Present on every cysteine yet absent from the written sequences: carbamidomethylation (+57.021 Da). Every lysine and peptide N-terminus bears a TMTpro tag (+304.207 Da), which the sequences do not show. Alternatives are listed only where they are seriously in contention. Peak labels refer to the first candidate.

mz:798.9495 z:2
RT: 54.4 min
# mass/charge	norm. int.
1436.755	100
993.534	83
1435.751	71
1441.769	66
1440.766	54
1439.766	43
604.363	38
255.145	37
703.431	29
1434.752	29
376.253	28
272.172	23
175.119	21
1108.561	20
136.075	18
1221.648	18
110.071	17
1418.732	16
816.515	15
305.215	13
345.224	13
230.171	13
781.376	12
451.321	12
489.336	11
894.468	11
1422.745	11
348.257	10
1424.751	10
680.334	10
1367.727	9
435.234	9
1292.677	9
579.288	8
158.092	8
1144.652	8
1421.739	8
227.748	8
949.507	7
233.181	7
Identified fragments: 136.08 Imm-Y, 158.09 y1-NH3, 175.12 y1, 255.15 y2-NH3, 272.17 y2, 305.22 intact tag, 348.26 a1, 376.25 b1, 435.23 y3, 489.34 b2, 579.29 y5, 604.36 b3, 680.33 y6, 703.43 b4, 816.52 b5, 894.47 y8, 993.53 y9, 1108.56 y10, 1144.65 b9-H2O, 1221.65 y11
First choice: AIDVLTTGSYPR [99%]
Mods: only the fixed ones; Calculated monoisotopic mass: 1595.8844 Da; Mass error: +0.1 ppm; Intensity explained: 45%; Bond coverage: 10 of 11; Protein: Mediator of RNA polymerase II transcription subunit 14 (MED14, O60244); Protein's organism: Homo sapiens; Peptide ends: one end was not made by the enzyme; Residues the ladder does not order: G8-S9

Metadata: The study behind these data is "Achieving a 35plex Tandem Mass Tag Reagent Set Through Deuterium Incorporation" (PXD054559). The analysed material came from Homo sapiens. Recorded for this sample: material: cells. enzyme=trypsin. Fragmentation | HCD.